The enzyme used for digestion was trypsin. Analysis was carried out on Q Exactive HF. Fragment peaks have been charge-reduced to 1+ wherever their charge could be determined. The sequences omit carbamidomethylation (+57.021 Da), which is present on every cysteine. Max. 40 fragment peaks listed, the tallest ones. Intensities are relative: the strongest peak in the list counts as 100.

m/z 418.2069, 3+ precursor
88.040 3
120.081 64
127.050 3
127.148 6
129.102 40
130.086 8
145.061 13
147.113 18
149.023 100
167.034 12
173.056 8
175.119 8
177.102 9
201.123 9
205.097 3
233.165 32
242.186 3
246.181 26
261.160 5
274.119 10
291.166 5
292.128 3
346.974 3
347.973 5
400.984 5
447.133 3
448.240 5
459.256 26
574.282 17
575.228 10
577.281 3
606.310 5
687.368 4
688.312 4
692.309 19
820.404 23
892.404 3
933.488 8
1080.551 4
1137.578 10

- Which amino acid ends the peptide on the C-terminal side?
  Lysine, i.e. K.

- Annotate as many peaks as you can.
  88.040,a1
120.081,immonium F
129.102,y1-H2O
130.086,y1-NH3
145.061,a2
147.113,y1
173.056,b2
246.181,y2
292.128,a3
447.133,int. DESD
448.240,y4
577.281,y5
692.309,y6
820.404,y7
892.404,b8
933.488,y8
1080.551,y9
1137.578,y10

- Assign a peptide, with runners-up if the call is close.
  N[Deamidated]GFIKDESDVK - 95%

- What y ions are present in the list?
  y1, y2, y4, y5, y6, y7, y8, y9 and y10.

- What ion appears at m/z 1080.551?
  m/z: 1080.551 | Ion: y9 | Description: the last 9 residues (FIKDESDVK), charge 1+

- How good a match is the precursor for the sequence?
  +0.5 ppm, based on a calculated m/z of 418.2067.

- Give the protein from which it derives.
  Exosortase/archaeosortase family protein (NCAV_0569, A0A2K5AQ47), residues 547 to 557.